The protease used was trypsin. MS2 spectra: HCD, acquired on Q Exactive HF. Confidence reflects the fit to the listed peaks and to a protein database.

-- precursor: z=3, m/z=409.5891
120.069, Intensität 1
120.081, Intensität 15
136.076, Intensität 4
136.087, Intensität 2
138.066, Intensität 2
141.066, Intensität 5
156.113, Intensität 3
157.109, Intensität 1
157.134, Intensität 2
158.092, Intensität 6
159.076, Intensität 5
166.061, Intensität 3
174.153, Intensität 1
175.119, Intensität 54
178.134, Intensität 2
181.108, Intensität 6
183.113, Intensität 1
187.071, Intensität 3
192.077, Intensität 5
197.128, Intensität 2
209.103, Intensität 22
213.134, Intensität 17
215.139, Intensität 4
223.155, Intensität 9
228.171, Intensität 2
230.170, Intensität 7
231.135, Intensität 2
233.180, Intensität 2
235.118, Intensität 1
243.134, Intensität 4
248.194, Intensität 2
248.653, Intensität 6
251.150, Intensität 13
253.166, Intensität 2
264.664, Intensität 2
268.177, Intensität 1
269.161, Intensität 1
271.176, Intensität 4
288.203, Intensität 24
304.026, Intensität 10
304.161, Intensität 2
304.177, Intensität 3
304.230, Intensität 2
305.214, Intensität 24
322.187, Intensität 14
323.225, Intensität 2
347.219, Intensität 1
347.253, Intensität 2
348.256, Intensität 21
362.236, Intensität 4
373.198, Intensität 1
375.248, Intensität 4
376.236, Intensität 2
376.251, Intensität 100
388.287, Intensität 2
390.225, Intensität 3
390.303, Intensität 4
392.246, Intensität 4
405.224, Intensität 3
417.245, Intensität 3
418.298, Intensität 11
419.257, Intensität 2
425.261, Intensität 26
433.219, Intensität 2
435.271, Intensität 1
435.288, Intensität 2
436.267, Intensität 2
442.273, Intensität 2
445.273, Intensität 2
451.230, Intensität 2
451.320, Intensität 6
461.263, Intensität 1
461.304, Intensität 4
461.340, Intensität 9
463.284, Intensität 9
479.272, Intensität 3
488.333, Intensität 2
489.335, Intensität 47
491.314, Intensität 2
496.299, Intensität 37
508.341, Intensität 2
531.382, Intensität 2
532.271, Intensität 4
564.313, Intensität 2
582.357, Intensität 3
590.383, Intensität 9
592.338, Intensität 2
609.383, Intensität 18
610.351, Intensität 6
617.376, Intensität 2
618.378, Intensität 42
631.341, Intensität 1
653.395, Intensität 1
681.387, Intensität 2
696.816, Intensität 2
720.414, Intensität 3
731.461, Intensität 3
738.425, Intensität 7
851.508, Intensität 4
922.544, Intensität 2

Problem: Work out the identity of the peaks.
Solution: 175.119 -> y1+ +R, 288.203 -> y2+ +L, 425.261 -> y3+ +H, 213.134 -> y3++, 496.299 -> y4+ +A, 248.653 -> y4++, 609.383 -> y5+ +L, 738.425 -> y6+ +E, 851.508 -> y7+ +L, 376.251 -> b1+ +(+304.21)-A, 489.335 -> b2+ +L, 618.378 -> b3+ +E, 731.461 -> b4+ +L, 157.109 -> y1-H2O+, 158.092 -> y1-NH3+, 271.176 -> y2-NH3+, 479.272 -> y4-NH3+, 720.414 -> y6-H2O+, 348.256 -> a1+, 461.340 -> a2+, 590.383 -> a3+, 181.108 -> internal AH-CO, 209.103 -> internal AH, 215.139 -> internal LE-CO, 223.155 -> internal HL-CO, 243.134 -> internal LE, 251.150 -> internal HL, 322.187 -> internal LAH, 435.271 -> internal LAHL, 451.230 -> internal ELAH, 305.214 -> intact tag

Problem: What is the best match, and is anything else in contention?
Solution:
- (+304.21)-ALELAHLR, probability 0.99